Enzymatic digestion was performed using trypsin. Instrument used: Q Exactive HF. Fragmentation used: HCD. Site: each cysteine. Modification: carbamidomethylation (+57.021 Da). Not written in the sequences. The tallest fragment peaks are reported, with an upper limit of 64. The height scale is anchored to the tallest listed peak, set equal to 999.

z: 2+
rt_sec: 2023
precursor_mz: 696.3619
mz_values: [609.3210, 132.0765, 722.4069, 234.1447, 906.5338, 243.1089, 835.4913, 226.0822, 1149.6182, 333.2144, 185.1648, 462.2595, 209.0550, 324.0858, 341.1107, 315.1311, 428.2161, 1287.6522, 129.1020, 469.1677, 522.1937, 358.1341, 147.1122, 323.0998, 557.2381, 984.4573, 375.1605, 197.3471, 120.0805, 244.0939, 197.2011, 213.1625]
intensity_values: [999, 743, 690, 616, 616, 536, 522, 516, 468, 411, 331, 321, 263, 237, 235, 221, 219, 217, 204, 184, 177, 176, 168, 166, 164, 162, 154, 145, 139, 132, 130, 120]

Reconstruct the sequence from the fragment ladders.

Precursor m/z = 696.3619, charge = 2+, neutral mass = 1390.709 Da.

Reading the y ions from the C-terminus, with water plus a proton (19.018) as the start:
y1 147.1122: +128.0944 = K
y2 234.1447: +87.0325 = S
y3 333.2144: +99.0697 = V
y4 462.2595: +129.0451 = E
y5 609.3210: +147.0615 = F
y6 722.4069: +113.0859 = L/I
y7 835.4913: +113.0844 = L/I
y8 906.5338: +71.0425 = A
y10 1149.6182: +243.0844 = possibly D + Q, or E + N, or G + W
Remainder from the last y ion to MH+: 242.10 = possibly N + Q

Take a proton (1.007) as the start and read the b series from the N-terminus:
b2 243.1089: +242.1016 = possibly N + Q
b3 358.1341: +115.0252 = D
b5 557.2381: +199.1040 = possibly A + Q

The complement of y 906.5338 lies 128.06 from b 358.1341: Q

Partial sequence: {242.1016}DQALLFEVSK. Read L as L or I.

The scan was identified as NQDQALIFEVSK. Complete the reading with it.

242.1016 Da is NQ, whose residues add up to 242.102.
Peptide mass: 1390.709 Da (calculated).

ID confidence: 99%
What each peak is:
| m/z | ion |
|---|---|
| 120.08 | immonium F |
| 129.10 | y(1)-H2O |
| 147.11 | y(1) |
| 226.08 | b(2)-NH3 |
| 234.14 | y(2) |
| 243.11 | b(2) |
| 244.09 | int. QD |
| 315.13 | int. DQA |
| 333.21 | y(3) |
| 341.11 | b(3)-NH3 |
| 358.13 | b(3) |
| 428.22 | int. DQAL |
| 462.26 | y(4) |
| 469.17 | b(4)-NH3 |
| 557.24 | b(5) |
| 609.32 | y(5) |
| 722.41 | y(6) |
| 835.49 | y(7) |
| 906.53 | y(8) |
| 1149.62 | y(10) |